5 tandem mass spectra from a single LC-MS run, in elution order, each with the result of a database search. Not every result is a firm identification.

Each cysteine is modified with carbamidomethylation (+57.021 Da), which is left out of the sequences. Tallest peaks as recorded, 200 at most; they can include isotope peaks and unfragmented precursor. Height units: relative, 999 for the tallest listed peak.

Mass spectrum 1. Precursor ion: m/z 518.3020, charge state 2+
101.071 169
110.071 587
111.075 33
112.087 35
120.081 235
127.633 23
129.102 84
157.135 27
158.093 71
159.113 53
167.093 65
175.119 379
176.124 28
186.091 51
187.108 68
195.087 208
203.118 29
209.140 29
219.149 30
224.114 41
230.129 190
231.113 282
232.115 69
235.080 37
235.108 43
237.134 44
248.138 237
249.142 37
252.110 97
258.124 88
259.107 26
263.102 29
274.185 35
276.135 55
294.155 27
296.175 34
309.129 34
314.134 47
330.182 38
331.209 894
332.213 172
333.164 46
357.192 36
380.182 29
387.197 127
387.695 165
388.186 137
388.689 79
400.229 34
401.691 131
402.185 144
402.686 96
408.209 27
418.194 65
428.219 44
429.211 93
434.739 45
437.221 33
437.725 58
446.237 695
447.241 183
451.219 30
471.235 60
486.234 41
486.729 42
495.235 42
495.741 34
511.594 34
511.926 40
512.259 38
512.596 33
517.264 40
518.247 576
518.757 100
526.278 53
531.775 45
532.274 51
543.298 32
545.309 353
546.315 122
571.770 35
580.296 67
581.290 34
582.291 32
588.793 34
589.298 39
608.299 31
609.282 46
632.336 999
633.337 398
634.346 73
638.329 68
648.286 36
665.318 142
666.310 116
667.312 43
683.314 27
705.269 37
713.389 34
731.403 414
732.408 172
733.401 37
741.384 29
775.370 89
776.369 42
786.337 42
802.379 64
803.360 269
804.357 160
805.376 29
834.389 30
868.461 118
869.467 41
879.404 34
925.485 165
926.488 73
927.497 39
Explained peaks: none made
Best match: no peptide assigned

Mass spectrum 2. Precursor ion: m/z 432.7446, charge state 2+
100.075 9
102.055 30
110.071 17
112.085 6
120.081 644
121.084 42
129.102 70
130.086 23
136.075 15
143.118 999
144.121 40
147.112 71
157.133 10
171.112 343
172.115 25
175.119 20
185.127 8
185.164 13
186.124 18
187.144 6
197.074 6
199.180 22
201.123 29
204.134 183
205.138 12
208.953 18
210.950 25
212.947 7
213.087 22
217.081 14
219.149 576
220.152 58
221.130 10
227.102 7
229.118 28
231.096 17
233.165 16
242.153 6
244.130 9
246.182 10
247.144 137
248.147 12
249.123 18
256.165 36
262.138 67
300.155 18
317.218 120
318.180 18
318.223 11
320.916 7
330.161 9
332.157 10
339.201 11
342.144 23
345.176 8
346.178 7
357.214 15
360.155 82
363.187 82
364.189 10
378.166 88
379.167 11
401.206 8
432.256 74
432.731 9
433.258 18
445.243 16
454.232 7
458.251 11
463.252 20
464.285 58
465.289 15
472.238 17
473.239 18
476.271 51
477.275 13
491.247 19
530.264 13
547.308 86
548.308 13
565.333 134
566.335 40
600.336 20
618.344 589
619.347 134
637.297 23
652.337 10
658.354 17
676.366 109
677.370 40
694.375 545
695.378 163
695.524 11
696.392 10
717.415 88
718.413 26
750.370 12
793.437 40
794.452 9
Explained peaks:
  147.11 y1
  204.13 y2
  317.22 y3
  464.29 y4
  565.33 y5
  694.38 y6
  793.44 y7
  171.11 b2
  300.16 b3
  401.21 b4
  129.10 y1-H2O
  130.09 y1-NH3
  186.12 y2-H2O
  676.37 y6-H2O
  530.26 b5-H2O
  143.12 a2
  201.12 internal VE-CO
  213.09 internal ET-H2O
  221.13 internal TF-CO
  229.12 internal VE
  231.10 internal ET
  249.12 internal TF
  318.18 internal FIG
  360.16 internal ETF-H2O
  378.17 internal ETF
  491.25 internal ETFI
  102.06 immonium E
  120.08 immonium F
  121.08 immonium F+i
  144.12 a2+i
  172.12 b2+i
  205.14 y2+i
  318.22 y3+i
  379.17 internal ETF+i
  465.29 y4+i
  566.34 y5+i
  677.37 y6-H2O+i
  695.38 y6+i
Best match: AVETFIGK [99%]

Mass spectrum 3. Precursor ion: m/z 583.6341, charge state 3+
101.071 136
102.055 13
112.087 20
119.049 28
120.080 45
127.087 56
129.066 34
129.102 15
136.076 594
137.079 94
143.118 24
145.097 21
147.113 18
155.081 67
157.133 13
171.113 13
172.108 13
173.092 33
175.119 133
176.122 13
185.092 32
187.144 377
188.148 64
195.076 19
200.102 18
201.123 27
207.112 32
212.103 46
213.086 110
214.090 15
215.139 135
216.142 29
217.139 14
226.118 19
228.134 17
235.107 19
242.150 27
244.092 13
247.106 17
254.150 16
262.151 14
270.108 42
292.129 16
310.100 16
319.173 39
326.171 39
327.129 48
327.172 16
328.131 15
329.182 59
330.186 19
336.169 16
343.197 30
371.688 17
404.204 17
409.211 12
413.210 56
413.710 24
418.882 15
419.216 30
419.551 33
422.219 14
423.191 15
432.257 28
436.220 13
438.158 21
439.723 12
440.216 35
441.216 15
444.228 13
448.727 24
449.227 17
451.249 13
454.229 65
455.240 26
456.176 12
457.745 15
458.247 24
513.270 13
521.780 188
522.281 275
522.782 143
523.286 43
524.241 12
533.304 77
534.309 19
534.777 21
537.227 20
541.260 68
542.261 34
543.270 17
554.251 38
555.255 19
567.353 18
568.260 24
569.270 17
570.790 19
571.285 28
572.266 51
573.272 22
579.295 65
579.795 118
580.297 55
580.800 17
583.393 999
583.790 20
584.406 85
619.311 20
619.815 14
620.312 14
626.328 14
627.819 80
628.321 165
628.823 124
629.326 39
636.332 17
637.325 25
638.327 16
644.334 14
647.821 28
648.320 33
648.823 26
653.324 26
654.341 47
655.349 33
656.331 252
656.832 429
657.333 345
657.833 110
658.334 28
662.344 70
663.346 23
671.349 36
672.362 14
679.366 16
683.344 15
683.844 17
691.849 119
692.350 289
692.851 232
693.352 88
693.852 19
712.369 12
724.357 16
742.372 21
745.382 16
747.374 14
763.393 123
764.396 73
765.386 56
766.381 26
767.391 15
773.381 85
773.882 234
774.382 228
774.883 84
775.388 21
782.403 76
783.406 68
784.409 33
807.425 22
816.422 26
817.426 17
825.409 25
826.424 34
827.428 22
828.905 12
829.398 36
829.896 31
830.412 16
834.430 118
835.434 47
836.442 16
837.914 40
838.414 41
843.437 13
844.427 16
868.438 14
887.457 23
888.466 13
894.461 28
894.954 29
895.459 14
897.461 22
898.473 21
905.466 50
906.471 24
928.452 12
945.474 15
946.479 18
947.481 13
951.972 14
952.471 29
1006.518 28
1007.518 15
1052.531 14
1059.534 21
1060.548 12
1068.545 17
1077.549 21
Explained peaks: none made
Best match: unknown
A peptide near this m/z would explain some peaks: QADGTVVATAATETIGSR (3+), giving y1 175.12, b2 200.10, y2 262.15, y3 319.17, y4 432.26, y5 533.30, b6 572.27, y6 662.34, b8 742.37, y7 763.39, y8 834.43, y9 905.47, y10 1006.52, y11 1077.55

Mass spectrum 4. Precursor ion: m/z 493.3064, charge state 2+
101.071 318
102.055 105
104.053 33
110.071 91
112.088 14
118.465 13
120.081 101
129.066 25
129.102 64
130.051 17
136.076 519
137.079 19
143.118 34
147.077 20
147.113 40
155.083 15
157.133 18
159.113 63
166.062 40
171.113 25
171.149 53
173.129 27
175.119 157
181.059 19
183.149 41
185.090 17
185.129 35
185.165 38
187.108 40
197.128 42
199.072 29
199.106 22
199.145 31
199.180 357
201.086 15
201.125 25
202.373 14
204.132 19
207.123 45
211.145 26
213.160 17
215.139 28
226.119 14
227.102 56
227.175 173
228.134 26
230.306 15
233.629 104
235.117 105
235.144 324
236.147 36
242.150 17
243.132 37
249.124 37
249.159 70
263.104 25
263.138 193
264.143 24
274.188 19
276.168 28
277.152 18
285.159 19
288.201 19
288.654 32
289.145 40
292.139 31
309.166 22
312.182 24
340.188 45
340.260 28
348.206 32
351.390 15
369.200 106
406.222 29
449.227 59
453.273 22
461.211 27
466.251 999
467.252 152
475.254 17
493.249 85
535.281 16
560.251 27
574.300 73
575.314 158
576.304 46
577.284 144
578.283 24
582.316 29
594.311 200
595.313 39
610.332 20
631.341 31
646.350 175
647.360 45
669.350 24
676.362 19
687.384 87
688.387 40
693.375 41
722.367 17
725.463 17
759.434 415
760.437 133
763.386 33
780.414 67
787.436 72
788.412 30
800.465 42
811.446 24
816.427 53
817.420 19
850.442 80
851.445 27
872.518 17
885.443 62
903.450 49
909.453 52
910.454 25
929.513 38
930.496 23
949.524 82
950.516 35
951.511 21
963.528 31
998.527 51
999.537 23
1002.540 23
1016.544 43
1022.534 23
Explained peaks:
  175.12 y1
  276.17 y2
  575.31 y5
  646.35 y6
  759.43 y7
  872.52 y8
  227.18 b2
  340.26 b3
  199.18 a2
  102.06 immonium E
  112.09 immonium R-NH3
  647.36 y6+i
  760.44 y7+i
Best match: LILAGLETR [85%]
Likely interfering peptide: VYLPHPEILESVQPGHR (4+), giving b2 263.14, y3 369.20, y4 466.25, y5 594.31, b5 610.33, y6 693.38, y7 780.41, y8 909.45, y9 1022.53

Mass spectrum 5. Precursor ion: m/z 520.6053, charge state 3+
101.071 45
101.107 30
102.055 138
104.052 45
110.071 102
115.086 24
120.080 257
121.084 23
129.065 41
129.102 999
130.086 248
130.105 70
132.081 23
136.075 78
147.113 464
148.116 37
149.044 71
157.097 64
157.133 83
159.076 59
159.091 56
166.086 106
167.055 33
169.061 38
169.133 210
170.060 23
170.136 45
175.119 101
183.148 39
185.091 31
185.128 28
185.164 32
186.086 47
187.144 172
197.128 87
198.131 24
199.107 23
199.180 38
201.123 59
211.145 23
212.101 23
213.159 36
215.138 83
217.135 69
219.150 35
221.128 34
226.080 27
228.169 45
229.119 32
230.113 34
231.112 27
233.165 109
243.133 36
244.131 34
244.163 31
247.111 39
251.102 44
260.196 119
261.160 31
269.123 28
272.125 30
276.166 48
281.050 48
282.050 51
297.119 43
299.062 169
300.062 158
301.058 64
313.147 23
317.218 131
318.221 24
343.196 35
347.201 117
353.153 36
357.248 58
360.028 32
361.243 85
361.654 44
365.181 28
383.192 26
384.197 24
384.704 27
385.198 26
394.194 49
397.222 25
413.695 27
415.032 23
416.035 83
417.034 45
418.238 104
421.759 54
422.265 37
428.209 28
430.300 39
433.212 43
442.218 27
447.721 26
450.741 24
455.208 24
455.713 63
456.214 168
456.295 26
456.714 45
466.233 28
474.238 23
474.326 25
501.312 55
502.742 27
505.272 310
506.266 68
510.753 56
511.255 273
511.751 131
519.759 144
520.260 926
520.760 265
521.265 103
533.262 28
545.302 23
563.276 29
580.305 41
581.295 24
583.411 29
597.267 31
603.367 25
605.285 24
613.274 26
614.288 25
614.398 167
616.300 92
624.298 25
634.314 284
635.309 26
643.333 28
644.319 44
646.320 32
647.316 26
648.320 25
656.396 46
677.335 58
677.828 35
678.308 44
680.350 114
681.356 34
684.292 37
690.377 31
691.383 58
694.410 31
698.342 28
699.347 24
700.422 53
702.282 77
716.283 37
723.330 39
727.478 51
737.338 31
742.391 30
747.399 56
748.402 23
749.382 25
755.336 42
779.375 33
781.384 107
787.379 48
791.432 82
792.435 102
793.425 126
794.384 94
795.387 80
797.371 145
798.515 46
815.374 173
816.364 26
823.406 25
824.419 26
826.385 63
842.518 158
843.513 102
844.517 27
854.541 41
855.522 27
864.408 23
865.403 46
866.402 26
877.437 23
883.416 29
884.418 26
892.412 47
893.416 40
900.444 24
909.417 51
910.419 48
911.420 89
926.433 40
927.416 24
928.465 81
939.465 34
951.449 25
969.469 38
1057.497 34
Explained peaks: none made
Best match: no confident match
A peptide near this m/z would explain some peaks: GWFHSSLLESAATR (3+), giving y1 175.12, y2 276.17, y3 347.20, y4 418.24, y5 505.27, y6 634.31, y7 747.40, b8 928.47

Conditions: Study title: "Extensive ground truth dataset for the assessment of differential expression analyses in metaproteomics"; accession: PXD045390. enzyme=trypsin. MS/MS on Orbitrap Exploris 480, fragmentation by HCD.